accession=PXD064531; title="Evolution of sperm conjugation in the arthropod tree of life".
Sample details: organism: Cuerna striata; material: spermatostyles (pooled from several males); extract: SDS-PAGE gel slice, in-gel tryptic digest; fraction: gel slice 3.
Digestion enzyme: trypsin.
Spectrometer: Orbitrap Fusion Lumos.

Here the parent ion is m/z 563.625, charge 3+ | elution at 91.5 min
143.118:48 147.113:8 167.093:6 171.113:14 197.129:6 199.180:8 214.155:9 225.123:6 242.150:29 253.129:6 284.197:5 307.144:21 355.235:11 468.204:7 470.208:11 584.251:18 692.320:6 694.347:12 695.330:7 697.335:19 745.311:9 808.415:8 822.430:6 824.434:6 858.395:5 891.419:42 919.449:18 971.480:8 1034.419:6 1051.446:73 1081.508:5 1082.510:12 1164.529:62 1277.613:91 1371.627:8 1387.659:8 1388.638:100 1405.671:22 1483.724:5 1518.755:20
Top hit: GIIQLLC(cam)H(cam)LNYC(cam)K
Estimated probability: 0.90
Other candidates: none in contention
Mods: carbamidomethylation on C7, carbamidomethylation on H8 and carbamidomethylation on C12 | Molecular formula: C74H121N21O20S2 | Share of listed intensity explained: 80% | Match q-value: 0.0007
Peak identities: a2 143.12 | y1 147.11 | b2 171.11 | IQ-CO internal 214.16 | IQ internal 242.15 | b3 284.20 | y2 307.14 | IIQ internal 355.24 | LC(cam)H(cam) internal 468.20 | y3 470.21 | y4 584.25 | y5 697.34 | y6 891.42 | y7-NH3 1034.42 | y7 1051.45 | y8 1164.53 | y9 1277.61 | y10-NH3 1388.64 | y10 1405.67 | y11 1518.76